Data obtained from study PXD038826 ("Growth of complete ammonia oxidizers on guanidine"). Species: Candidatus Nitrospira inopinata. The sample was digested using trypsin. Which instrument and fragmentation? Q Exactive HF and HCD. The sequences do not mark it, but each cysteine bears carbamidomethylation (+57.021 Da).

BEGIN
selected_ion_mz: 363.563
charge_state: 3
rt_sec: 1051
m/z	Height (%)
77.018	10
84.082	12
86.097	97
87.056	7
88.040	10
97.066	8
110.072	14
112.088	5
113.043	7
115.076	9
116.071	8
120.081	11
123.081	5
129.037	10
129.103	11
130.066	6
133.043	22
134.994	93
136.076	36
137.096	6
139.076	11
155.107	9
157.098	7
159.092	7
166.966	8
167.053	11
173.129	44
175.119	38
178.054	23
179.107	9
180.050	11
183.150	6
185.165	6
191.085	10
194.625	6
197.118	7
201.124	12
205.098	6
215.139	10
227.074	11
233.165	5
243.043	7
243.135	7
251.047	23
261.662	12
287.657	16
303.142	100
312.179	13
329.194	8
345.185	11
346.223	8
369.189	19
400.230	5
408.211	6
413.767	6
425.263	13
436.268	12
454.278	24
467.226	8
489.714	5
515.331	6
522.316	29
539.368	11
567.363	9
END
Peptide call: RPLSLPLHR (firm)
Mods: none
Calculated mass: 1087.6614 Da
Share of listed intensity explained: 28%
Backbone bonds with an ion: 5 of 8
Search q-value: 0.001
From protein: Glycine dehydrogenase (decarboxylating) (gcvP, A0A0S4KNF6)
Protein positions: 53-61
Measured neutral mass: 1087.667 Da
Stretches of unproven order: R1-S4
Ions assigned: 175.119 is y1, 312.179 is y2, 425.263 is y3, 522.316 is y4, 261.662 is y4^2, 454.278 is b4, 567.363 is b5, 436.268 is b4-H2O, 539.368 is a5, 86.097 is imm. L/I, 110.072 is imm. H, 112.088 is imm. R-NH3